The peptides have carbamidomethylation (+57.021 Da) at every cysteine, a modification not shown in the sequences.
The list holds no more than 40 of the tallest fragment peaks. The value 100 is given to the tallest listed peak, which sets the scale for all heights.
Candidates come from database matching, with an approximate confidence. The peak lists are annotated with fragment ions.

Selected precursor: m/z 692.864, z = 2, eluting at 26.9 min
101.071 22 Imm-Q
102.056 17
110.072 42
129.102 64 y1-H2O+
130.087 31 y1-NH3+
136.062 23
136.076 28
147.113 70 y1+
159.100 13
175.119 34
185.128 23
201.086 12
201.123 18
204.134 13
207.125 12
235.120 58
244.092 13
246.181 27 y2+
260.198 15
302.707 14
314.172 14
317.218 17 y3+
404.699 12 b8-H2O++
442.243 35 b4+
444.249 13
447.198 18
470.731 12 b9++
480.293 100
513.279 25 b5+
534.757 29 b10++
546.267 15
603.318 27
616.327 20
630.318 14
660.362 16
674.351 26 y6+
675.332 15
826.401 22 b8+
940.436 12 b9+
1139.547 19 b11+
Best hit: RAVDAPTDNQAVK
Confidence: 0.99
Modifications: none
Calculated mass: 1383.7106 Da
Protein's organism: Caenorhabditis elegans
Neutral mass: 1383.713 Da

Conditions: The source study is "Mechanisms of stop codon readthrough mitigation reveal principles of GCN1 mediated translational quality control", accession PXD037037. The study's record names Caenorhabditis elegans and Homo sapiens. The sample was digested using trypsin. Mass spectrometer Q Exactive HF, fragmentation HCD.